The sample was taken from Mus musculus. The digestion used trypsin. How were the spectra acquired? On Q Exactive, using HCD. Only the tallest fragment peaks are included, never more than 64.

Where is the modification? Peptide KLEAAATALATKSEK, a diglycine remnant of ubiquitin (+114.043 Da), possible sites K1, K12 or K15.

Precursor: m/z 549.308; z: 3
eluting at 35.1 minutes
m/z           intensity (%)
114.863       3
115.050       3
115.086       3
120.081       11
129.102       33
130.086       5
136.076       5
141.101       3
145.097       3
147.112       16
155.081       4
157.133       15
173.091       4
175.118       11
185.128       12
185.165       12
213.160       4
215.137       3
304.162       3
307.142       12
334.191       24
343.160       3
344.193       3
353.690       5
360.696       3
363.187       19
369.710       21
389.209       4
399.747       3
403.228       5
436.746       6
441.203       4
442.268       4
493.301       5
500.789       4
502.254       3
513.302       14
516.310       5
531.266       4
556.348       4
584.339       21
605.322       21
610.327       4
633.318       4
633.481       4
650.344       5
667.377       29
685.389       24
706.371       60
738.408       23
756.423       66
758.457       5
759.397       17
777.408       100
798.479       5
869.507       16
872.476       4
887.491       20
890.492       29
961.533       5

Checked against y1 at 147.112 and y3 at 363.187: K12 fits, no fit for K15. Ion evidence (y5 at 706.371, b8 at 756.423 and y6 at 777.408) fits K12, not K1. K12 is the modified position, so the peptide reads KLEAAATALATK(+114.04)SEK.

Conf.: near certain
Marked peaks: y1-H2O 129.102, y1-NH3 130.086, y1 147.112, internal-AL-CO 157.133, y3-H2O++ 173.091, internal-AL 185.128, b7-H2O++ 334.191, internal-EAAA 343.160, internal-TK(+114.04) 344.193, y5++ 353.690, y3 363.187, b8-H2O++ 369.710, y6++ 389.209, y7-H2O++ 436.746, b4 442.268, b5 513.302, a6 556.348, b6 584.339, y4 605.322, b7-H2O 667.377, b7 685.389, y5 706.371, b8-H2O 738.408, b8 756.423, y6 777.408, b9 869.507, y7-H2O 872.476, y7 890.492, y8 961.533